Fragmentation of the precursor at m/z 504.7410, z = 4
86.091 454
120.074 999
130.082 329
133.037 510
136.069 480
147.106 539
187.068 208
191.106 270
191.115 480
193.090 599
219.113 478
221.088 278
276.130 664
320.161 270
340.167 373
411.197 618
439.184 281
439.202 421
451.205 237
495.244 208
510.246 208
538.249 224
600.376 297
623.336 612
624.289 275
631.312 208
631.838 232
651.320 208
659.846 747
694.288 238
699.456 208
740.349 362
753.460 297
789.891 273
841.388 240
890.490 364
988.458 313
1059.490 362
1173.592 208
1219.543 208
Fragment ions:
191.115: a2
219.113: b2
276.130: b3
439.202: b4
631.312: y11++
651.320: y12-NH3++
890.490: y7
Rank 1: AFGYVC[Carbamidomethyl]GGEGQHQFFAIK
Estimated confidence: 90%
Alternatives: none in contention
Chemical formula: C93H130N24O25S; Calculated monoisotopic mass: 2014.9360 Da; Organism: Homo sapiens; Measured neutral mass: 2014.935 Da

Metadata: Species: Homo sapiens. Peptides were identified with three search engines combined by a search-engine-independent score at 1% false discovery rate. Runs appear to be repeated analyses of one cell line without experimental groups. Conditions of this sample: strain: TIG-120; material: dermal fibroblast cells. The proteins had been digested by trypsin. For these measurements the instrument was TripleTOF 5600.